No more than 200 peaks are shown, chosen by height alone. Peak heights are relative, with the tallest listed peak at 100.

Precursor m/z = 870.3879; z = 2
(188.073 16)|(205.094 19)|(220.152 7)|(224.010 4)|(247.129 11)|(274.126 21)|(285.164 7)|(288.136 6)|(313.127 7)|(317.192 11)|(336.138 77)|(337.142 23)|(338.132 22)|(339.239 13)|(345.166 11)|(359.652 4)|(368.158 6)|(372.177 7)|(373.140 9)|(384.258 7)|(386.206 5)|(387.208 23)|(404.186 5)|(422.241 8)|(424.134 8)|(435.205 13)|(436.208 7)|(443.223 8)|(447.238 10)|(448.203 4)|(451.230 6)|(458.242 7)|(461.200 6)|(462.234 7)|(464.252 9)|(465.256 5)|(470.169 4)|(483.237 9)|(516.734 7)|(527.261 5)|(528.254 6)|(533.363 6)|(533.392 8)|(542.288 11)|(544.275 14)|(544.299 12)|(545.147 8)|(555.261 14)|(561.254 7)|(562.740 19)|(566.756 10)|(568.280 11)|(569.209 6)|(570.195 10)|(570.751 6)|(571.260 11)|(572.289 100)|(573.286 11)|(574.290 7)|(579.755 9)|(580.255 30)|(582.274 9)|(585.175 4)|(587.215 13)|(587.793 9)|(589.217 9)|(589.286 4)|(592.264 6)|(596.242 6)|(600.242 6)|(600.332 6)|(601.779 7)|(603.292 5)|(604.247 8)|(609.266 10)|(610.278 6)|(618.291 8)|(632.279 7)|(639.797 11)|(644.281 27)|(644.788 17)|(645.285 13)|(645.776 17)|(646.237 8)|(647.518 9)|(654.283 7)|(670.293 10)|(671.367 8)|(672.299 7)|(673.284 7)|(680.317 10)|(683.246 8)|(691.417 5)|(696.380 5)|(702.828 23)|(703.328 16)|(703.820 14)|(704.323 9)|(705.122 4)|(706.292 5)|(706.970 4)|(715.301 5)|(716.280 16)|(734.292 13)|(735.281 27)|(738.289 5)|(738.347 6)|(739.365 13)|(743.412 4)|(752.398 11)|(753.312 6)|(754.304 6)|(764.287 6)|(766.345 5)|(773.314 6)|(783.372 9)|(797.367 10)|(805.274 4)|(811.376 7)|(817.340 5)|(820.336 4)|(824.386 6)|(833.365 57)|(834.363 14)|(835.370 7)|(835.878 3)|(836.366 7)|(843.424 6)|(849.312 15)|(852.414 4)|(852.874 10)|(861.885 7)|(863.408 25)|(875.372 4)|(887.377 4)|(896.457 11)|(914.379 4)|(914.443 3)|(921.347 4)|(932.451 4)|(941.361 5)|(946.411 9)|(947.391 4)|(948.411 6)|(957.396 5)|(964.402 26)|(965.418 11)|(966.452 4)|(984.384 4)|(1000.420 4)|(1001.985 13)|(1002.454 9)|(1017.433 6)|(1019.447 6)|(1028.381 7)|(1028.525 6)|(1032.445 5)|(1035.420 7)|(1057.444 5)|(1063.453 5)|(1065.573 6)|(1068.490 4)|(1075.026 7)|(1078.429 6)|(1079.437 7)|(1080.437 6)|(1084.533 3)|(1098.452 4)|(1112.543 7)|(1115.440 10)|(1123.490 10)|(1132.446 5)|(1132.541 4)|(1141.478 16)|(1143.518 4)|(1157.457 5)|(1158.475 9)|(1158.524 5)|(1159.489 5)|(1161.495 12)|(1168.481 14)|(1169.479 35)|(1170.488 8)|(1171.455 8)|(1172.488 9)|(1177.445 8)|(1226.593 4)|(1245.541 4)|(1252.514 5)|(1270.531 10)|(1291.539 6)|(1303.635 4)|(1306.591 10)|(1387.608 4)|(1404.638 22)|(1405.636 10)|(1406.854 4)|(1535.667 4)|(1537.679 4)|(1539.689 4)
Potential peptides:
1) IC(+57.02)LANPNC(+57.02)NTFVMW (confidence 99%)
PTMs: carbamidomethylation on C2 and carbamidomethylation on C8 | Calculated mass: 1738.7630 Da | Taxon: Acetivibrio thermocellus | Cleavage: one end was not made by the enzyme | Stretches of unproven order: I1-C2, P6-N7
Interpreted peaks:
* 205.094 = y1
* 274.126 = b2
* 336.138 = y2
* 337.142 = y2 M+1
* 387.208 = b3
* 435.205 = y3
* 436.208 = y3 M+1
* 458.242 = b4
* 462.234 = internal NTFV
* 555.261 = b5-NH3
* 572.289 = b5
* 582.274 = y4
* 734.292 = internal PNC(+57.02)NTF
* 766.345 = b7-NH3
* 783.372 = b7
* 797.367 = y6
* 861.885 = precursor-NH3²⁺
* 957.396 = y7
* 1057.444 = b9
* 1141.478 = b10-NH3
* 1158.524 = b10
* 1168.481 = y9
* 1387.608 = b12-NH3
* 1404.638 = b12
* 1405.636 = b12 M+1
* 1535.667 = b13

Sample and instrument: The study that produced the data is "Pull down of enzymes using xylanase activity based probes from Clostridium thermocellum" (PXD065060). The sample analysed here came from Acetivibrio thermocellus DSM 2360. Experimental condition: strain: DSM 2360; material: secretome; medium: MTC medium with cellobiose. The digest was prepared with trypsin. The mass spectrometer used for acquisition was timsTOF HT.